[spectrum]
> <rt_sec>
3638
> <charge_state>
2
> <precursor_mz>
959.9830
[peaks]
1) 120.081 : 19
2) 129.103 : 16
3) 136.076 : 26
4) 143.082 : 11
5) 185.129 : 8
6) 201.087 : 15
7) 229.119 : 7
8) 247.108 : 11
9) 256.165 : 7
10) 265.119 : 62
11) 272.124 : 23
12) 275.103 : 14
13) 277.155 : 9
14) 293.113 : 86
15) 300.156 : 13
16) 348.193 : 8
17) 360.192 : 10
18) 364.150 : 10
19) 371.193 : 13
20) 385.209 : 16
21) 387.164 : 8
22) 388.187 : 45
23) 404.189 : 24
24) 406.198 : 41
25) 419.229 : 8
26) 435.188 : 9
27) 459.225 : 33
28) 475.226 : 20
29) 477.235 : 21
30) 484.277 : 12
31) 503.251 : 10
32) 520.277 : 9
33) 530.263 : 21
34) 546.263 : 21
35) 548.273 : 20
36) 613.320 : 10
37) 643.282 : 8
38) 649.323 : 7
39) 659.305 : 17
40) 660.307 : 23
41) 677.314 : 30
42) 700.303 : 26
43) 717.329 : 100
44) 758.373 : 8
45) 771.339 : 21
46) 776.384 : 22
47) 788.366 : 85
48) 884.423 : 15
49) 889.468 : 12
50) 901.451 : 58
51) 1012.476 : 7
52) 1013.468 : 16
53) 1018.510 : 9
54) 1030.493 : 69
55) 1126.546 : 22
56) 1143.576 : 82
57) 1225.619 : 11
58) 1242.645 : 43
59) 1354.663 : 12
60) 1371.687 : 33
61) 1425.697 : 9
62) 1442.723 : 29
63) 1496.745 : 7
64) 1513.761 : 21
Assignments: immonium Y 136.08, AA internal 143.08, LA internal 185.13, AE internal 201.09, EV internal 229.12, LAA internal 256.17, a2+ 265.12, AAE internal 272.12, b2-H2O+ 275.10, YL internal 277.16, b2+ 293.11, AEV internal 300.16, YLA internal 348.19, AAEV internal 371.19, LAAE internal 385.21, y3-NH3+ 387.16, b3-H2O+ 388.19, y3+ 404.19, b3+ 406.20, YLAA internal 419.23, b4-H2O+ 459.23, y4+ 475.23, b4+ 477.24, a5+ 520.28, b5-H2O+ 530.26, y5+ 546.26, b5+ 548.27, y6-NH3+ 643.28, a6+ 649.32, b6-H2O+ 659.31, y6+ 660.31, b6+ 677.31, y7-NH3+ 700.30, y7+ 717.33, b7-H2O+ 758.37, y8-NH3+ 771.34, b7+ 776.38, y8+ 788.37, y9-NH3+ 884.42, b8+ 889.47, y9+ 901.45, y10-H2O+ 1012.48, y10-NH3+ 1013.47, b9+ 1018.51, y10+ 1030.49, y11-NH3+ 1126.55, y11+ 1143.58, y12-NH3+ 1225.62, y12+ 1242.65, y13-NH3+ 1354.66, y13+ 1371.69, y14-NH3+ 1425.70, y14+ 1442.72, y15-NH3+ 1496.75, y15+ 1513.76
Best hit: EYLAAEVLELAGNAARDN
Confidence in the match: 0.99
Modified residues: none; Chemical formula: C82H131N23O30; Bonds covered: 14 of 17; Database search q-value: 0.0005; Observed mass: 1917.951 Da; Peptide ends: one end was not made by the enzyme; Order not shown by the fragments: E1-Y2, R16-N18

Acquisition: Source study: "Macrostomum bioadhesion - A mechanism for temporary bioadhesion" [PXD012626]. The biological source of the sample is Macrostomum lignano. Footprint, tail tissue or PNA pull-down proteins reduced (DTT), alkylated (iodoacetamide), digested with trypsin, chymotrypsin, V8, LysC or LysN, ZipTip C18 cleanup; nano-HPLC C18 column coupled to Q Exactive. Sample conditions: strain: DV1; material: tail tissue; extract: deglycosylated. Digestion was done with Lys-N. MS2 spectra: HCD, acquired on Q Exactive.